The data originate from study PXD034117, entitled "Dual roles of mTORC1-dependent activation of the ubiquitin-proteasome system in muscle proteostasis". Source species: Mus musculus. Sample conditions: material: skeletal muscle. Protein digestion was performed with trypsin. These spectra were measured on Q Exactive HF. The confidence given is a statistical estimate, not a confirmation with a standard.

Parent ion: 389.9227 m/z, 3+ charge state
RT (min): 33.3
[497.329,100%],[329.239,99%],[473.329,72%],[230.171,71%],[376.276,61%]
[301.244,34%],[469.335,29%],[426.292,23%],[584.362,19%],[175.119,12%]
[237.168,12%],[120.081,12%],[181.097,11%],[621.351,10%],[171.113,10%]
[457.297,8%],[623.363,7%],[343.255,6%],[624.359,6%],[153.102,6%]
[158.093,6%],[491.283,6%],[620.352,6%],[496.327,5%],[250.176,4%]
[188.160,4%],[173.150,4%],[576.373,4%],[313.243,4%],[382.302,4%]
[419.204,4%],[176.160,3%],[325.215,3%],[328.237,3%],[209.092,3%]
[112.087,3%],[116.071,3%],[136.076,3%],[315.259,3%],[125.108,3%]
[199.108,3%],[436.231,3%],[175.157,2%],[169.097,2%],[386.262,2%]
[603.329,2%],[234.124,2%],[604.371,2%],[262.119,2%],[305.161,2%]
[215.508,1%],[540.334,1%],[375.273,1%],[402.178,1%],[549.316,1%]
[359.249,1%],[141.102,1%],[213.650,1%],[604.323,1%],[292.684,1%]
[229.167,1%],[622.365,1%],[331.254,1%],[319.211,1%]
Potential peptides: {"[+229.1629]-VPAPTPK[+229.1629]": "80%", "anything else": "20%"}
Neutral mass: 1166.746 Da
Ion assignments: 141.102 -> int. PA-CO, 169.097 -> int. PA, 171.113 -> int. PT-CO, 181.097 -> int. PT-H2O, 199.108 -> int. PT, 230.171 -> tag ion, 237.168 -> y2++, 301.244 -> a1, 329.239 -> b1, 359.249 -> y1-NH3, 376.276 -> y1, 426.292 -> b2, 469.335 -> a3, 473.329 -> y2, 497.329 -> b3, 576.373 -> b4-H2O